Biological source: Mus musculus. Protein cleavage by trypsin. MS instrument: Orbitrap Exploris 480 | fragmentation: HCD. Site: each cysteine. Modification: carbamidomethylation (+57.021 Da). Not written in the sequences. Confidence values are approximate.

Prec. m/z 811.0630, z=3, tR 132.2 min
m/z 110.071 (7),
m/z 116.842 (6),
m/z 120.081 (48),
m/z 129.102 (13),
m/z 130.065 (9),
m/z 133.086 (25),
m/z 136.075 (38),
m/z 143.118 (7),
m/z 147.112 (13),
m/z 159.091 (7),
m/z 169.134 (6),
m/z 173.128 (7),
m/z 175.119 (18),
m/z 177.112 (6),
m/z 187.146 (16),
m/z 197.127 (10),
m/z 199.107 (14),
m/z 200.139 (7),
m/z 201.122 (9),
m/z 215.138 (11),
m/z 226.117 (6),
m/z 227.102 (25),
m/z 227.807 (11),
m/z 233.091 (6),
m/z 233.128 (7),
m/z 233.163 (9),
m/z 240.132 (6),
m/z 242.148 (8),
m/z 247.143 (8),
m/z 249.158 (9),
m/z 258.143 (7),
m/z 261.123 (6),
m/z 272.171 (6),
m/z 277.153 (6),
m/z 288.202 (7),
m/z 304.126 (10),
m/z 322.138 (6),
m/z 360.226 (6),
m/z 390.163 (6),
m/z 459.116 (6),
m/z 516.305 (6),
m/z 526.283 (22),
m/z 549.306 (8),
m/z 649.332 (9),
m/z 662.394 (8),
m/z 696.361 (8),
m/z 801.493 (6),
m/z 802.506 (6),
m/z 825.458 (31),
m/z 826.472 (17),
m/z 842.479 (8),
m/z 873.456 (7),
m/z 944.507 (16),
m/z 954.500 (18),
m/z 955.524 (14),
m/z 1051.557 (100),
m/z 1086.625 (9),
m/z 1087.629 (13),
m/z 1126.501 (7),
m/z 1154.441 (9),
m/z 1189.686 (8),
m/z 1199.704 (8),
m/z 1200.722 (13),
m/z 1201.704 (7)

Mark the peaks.
175.119  y1
288.202  y2
549.306  y4
662.394  y5
825.458  y6
954.500  y7
1051.557  y8
526.283  y8++
247.143  b2
360.226  b3
1154.441  b9
199.107  internal-PE-CO
227.102  internal-PE
249.158  internal-YL-CO
277.153  internal-YL
390.163  internal-PEY
120.081  imm. F
136.075  imm. Y

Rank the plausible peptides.
1. VFIM(+15.99)DNCEELIPEYLNFIR (0.99)

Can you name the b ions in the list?
b2, b3 and b9.

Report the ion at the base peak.
That's y8 at m/z 1051.557, in other words the last 8 residues (PEYLNFIR), charge 1+.

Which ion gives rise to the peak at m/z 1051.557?
The peak at m/z 1051.557 comes from y8, that is, the last 8 residues (PEYLNFIR), charge 1+.